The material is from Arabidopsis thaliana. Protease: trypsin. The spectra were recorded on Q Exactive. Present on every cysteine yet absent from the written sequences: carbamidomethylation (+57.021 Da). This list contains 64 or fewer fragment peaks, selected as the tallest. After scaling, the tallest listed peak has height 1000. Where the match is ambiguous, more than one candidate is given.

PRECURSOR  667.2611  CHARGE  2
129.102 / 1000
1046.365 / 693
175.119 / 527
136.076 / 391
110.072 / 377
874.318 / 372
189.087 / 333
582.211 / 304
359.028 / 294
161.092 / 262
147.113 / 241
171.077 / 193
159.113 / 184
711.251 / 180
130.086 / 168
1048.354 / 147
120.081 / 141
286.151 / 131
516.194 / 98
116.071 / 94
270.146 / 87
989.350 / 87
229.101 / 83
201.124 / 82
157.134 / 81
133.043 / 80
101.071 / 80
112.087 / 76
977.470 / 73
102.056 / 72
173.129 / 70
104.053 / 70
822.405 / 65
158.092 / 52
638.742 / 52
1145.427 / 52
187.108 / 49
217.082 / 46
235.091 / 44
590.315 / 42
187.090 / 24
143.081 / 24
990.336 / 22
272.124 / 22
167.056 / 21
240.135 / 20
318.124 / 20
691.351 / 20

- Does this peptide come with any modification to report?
  No modifications to list.

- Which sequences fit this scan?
  TSVGDYESCCR
Certainty: near certain, 99%

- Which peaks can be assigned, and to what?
  y(1) 175.119, y(4) 582.211, y(5) 711.251, y(6) 874.318, y(7) 989.350, y(8) 1046.365, y(9) 1145.427, b(2) 189.087, y(1)-NH3 158.092, y(2)-NH3 318.124, b(2)-H2O 171.077, b(3)-H2O 270.146, a(2) 161.092, SV-CO internal 159.113, SV internal 187.108, ES internal 217.082, VGD internal 272.124, immonium E 102.056, immonium R-NH3 112.087, immonium C(cam) 133.043, immonium Y 136.076